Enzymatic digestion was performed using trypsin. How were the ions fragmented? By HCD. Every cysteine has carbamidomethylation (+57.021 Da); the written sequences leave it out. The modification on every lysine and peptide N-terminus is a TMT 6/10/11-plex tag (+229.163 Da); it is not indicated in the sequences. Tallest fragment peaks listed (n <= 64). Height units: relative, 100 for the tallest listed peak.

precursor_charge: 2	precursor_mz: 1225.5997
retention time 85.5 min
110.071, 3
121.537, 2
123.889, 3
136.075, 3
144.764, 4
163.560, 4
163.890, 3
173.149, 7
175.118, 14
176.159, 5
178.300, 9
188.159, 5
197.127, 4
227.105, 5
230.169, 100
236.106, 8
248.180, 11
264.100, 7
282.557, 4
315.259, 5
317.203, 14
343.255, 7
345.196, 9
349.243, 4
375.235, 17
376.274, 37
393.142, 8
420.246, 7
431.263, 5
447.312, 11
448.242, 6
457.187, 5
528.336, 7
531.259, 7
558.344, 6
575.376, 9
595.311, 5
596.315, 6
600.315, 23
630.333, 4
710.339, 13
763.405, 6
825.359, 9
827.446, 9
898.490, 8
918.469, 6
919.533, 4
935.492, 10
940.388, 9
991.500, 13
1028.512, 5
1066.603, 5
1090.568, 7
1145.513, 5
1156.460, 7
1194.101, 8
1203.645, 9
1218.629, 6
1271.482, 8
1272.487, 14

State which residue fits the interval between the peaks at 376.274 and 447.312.
Observed 71.038, residue mass 71.037, matched to alanine (A).

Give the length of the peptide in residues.
Peptide length = 18 residues.

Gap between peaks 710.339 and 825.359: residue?
Subtraction gives 115.020, which matches the residue mass of aspartate (D) (115.027).

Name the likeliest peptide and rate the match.
* SMFDDDTDDIFSSGLQAK, near certain, 99%

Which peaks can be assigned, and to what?
230.169 [cleaved tag], 376.274 [y1+], 317.203 [b1+], 710.339 [b4+], 447.312 [y2+], 825.359 [b5+], 940.388 [b6+], 575.376 [y3+], 1271.482 [b9+], 1156.460 [b8+], 420.246 [a2+], 558.344 [y3-NH3+], 448.242 [b2+], 1066.603 [y8+], 595.311 [b3+], 919.533 [y7+]

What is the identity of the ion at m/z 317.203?
m/z: 317.203 | Ion: b1+ | Description: the first residue (S), charge 1+